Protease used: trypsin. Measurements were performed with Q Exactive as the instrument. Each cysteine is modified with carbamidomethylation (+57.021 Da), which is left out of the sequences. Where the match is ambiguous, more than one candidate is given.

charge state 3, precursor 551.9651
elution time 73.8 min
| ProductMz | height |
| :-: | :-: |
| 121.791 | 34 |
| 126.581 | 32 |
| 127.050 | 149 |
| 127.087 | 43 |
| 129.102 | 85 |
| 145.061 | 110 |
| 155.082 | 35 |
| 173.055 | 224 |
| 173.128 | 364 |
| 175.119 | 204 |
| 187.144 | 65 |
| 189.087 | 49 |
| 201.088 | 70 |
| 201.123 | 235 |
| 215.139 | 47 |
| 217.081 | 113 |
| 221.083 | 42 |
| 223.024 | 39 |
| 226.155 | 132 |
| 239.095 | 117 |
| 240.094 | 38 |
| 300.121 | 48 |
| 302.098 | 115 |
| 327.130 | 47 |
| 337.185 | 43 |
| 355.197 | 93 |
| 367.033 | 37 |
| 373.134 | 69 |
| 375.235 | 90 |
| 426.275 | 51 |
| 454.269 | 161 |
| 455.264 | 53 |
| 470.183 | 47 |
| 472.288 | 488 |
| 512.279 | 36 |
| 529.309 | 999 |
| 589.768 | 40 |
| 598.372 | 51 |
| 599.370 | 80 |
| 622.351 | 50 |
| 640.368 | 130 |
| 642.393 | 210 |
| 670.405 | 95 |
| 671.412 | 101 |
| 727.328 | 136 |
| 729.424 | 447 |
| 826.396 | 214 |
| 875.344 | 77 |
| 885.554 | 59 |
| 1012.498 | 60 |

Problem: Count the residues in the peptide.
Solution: 16 amino acid residues.

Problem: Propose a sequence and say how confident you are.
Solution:
* GDEAPKEVVSLGPTVR [99%]

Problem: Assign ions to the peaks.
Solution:
mz,ion
175.12,y1+
375.24,y3+
472.29,y4+
529.31,y5+
642.39,y6+
729.42,y7+
173.06,b2+
302.10,b3+
373.13,b4+
470.18,b5+
727.33,b7+
826.40,b8+
1012.50,b10+
455.26,y4-NH3+
512.28,y5-NH3+
145.06,a2+
127.09,int. GP-CO
155.08,int. GP
173.13,int. SL-CO
201.09,int. EA
201.12,int. SL
226.16,int. PK
337.19,int. PKE-H2O
355.20,int. PKE
454.27,int. PKEV
640.37,int. PKEVVS

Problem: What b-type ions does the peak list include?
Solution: b2, b3, b4, b5, b7, b8 and b10.

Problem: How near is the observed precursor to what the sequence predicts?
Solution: +0.1 ppm, based on a calculated m/z of 551.9651.